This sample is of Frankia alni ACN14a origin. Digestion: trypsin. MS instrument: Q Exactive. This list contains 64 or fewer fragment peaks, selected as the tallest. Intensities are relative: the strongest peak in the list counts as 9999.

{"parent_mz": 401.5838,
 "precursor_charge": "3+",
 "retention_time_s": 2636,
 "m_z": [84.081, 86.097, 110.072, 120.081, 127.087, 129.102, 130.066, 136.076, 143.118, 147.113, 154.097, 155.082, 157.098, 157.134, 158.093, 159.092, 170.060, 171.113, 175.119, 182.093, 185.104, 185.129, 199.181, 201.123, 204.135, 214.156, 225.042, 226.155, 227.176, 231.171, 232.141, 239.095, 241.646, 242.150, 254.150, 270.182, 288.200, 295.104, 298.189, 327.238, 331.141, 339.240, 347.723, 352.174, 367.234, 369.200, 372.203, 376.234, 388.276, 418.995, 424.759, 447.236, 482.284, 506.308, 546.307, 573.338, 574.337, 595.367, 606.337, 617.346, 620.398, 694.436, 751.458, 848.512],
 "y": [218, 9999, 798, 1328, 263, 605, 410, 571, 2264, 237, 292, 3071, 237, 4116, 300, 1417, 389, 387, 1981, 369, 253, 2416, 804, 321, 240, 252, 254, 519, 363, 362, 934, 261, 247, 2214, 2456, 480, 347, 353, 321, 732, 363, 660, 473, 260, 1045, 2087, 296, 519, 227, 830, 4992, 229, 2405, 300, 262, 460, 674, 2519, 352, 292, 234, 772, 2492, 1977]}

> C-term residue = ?
R, that is, arginine.

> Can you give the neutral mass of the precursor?
Computed: 1201.730 Da. Method: (m/z − 1.00728) × 3.

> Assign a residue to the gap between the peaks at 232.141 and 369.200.
Here the gap is 137.059, a match for histidine (H) with its residue mass of 137.059.

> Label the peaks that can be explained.
Imm-L/I 86.097; y8^2+ 424.759; a2 157.134; int(PG) 155.082; y5 595.367; y7 751.458; int(PGV) 254.150; b2 185.129; y4 482.284; int(GI-28) 143.118; b3 242.150; y3 369.200; y1 175.119; y8 848.512; int(IPGV) 367.234; y2 232.141; int(LI-28) 199.181; Imm-H 110.072; y6 694.436; int(GV-28) 129.102; y7^2+ 376.234; int(GVL) 270.182; y6^2+ 347.723; int(GI) 171.113; int(LI) 227.176; y5^2+ 298.189; y1-17 158.093; int(PG-28) 127.087; y3-17 352.174; y3^2+ 185.104; a3 214.156; y4^2+ 241.646; int(GV) 157.098

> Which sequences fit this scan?
1. LAGIPGVLIHGR (prob. 0.99)

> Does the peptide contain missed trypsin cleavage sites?
The peptide contains none.